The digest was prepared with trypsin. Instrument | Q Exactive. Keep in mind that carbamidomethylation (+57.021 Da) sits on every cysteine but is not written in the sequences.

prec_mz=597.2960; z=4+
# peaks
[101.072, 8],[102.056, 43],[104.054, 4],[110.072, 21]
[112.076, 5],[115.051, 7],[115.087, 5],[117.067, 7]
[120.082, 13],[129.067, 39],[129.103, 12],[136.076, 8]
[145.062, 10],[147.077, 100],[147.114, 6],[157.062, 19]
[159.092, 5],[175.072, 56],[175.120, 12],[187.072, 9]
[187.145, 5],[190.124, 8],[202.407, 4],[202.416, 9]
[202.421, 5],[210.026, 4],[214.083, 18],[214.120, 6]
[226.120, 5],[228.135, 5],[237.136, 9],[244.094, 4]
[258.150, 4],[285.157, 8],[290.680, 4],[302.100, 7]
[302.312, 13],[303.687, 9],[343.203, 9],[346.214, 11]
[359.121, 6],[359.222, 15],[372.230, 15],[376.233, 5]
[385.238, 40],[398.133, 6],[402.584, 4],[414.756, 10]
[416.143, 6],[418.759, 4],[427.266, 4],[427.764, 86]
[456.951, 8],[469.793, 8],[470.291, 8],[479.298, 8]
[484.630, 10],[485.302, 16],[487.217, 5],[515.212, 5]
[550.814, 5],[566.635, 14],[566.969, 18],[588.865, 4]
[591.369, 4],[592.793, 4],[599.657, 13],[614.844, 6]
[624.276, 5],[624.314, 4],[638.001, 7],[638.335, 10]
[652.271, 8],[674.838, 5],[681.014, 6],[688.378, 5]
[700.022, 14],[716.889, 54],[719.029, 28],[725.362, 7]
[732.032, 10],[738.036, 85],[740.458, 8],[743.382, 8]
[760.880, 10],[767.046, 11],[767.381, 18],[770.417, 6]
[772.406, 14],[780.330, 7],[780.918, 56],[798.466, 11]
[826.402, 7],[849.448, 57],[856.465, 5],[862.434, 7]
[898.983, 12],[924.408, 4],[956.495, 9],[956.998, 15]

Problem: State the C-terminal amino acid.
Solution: R = arginine.

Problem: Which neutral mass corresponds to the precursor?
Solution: Multiplying (m/z − 1.00728) by 4 gives a neutral mass of 2385.155 Da.

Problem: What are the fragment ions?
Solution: a2 at 147.08, y20+++ at 738.04, y14++ at 849.45, y13++ at 780.92, b2 at 175.07, y12++ at 716.89, imm. E at 102.06, y19+++ at 719.03, imm. H at 110.07, b2-H2O at 157.06, y21+++ iso1 at 767.38, b3-H2O at 214.08, y14+++ iso1 at 566.97, y16++ iso1 at 957.00, y14+++ at 566.64, y13-NH3++ at 772.41, y18+++ at 700.02, imm. F at 120.08, y15+++ at 599.66, y15++ at 898.98, y1 at 175.12, y21+++ at 767.05, y16+++ iso1 at 638.34, SG internal at 145.06, VH internal at 237.14, y16++ at 956.50, GE internal at 187.07, y6-NH3 at 743.38, imm. Q at 101.07, GED internal at 302.10, SG-CO internal at 117.07, y16+++ at 638.00, GG internal at 115.05, y10++ at 614.84, VN internal at 214.12, GGED internal at 359.12, y17+++ at 681.01, y11++ at 688.38, y7-NH3 at 856.47, NL internal at 228.14, y9++ at 550.81, GGE internal at 244.09, precursor-H2O++++ at 592.79

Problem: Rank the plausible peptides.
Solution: {"SSGGGEDVHQGFQNLLSEVNRR": "99%"}

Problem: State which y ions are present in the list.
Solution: y1, y9, y10, y11, y12, y13, y14, y15, y16, y17, y18, y19, y20 and y21.